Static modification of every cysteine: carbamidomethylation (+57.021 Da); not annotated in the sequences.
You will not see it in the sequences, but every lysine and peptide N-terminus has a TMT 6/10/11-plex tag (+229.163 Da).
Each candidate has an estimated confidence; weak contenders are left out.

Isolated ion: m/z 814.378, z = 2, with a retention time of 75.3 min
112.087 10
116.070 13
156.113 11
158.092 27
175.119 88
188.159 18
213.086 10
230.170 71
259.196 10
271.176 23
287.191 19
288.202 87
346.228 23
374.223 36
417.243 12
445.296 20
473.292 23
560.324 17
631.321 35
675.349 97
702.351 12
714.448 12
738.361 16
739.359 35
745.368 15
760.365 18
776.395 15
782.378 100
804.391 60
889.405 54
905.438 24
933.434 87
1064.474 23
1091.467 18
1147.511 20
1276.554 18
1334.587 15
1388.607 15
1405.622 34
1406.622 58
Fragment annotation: 175.119 y1 +R, 288.202 y2 +L, 417.243 y3 +E, 287.191 b1 +G, 374.223 b2 +S, 473.292 b3 +V, 560.324 b4 +S, 675.349 b5 +D, 804.391 b6 +E, 933.434 b7 +E, 1064.474 b8 +M, 158.092 y1-NH3, 271.176 y2-NH3, 631.321 y5-CH4SO, 760.365 y6-CH4SO, 889.405 y7-CH4SO, 1091.467 y9-CH4SO, 1147.511 b9-CH4SO, 1276.554 b10-CH4SO, 259.196 a1, 346.228 a2, 445.296 a3, 776.395 a6, 905.438 a7, 782.378 precursor-CH4SO 2+, 112.087 R-NH3 immonium, 230.170 intact tag
Peptide candidates: {"GSVSDEEMM[+15.9949]ELR": 0.90, "GSVSDEEM[+15.9949]MELR": 0.10}
The doubt is over which residue is modified.
Modified residues: oxidation on M9; Elemental formula: C62[13C]4H111N16[15N]O26S2; Theoretical neutral mass: 1626.7432 Da; Matched intensity: 80%; Bond coverage: 11 of 11; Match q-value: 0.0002; Observed mass: 1626.741 Da; Residues whose order the peaks leave open: none

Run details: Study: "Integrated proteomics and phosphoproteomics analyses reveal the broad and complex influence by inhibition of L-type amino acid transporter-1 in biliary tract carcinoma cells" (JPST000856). The specimen is from Homo sapiens. Experimental condition: strain: KKU-213; material: biliary tract cancer cells; extract: whole proteome. The peptides come from proteins digested with trypsin. Instrument used: Q Exactive.